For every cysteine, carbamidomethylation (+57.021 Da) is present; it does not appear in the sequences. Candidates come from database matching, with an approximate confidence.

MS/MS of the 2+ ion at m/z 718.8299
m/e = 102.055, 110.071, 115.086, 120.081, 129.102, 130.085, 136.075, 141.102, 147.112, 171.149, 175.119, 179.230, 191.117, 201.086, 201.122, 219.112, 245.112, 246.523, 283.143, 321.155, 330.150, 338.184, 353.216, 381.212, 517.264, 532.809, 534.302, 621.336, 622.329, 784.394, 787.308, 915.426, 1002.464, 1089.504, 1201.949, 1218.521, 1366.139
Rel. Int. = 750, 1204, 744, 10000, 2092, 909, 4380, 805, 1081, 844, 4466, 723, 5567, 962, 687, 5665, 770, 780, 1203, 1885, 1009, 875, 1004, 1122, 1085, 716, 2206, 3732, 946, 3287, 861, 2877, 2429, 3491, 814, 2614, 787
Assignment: FAESSMYSPVYR - confident
Theoretical neutral mass: 1435.6442 Da
From protein: NADP-dependent malic enzyme 2 (NADP-ME2, Q9LYG3)
Position in protein: 574-585
Protein's organism: Arabidopsis thaliana
Neutral mass: 1435.645 Da
Order not shown by the fragments: F1-A2, P9-V10
Explained peaks:
y1	175.119
y2	338.184
y4	534.302
y5	621.336
y6	784.394
y7	915.426
y8	1002.464
y9	1089.504
b2	219.112
y2-NH3	321.155
b3-H2O	330.150
a2	191.117
int(AE)	201.086
imm. E	102.055
imm. F	120.081
imm. Y	136.075

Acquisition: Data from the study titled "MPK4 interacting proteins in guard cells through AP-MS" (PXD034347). The sample was sourced from Arabidopsis thaliana. 500 epidermal peels ground in buffer; anti-FLAG bead immunoprecipitation with 3xFLAG peptide elution; SDS-PAGE, in-gel trypsin digestion, ZipTip desalting; nanoLC C18 (180 min gradient) on Q Exactive Plus, DDA top10 HCD. Experimental condition: treatment: bait: anti-FLAG immunoprecipitation; extract: anti-FLAG immunoprecipitate. The proteins had been digested by trypsin. Spectra were acquired by HCD fragmentation.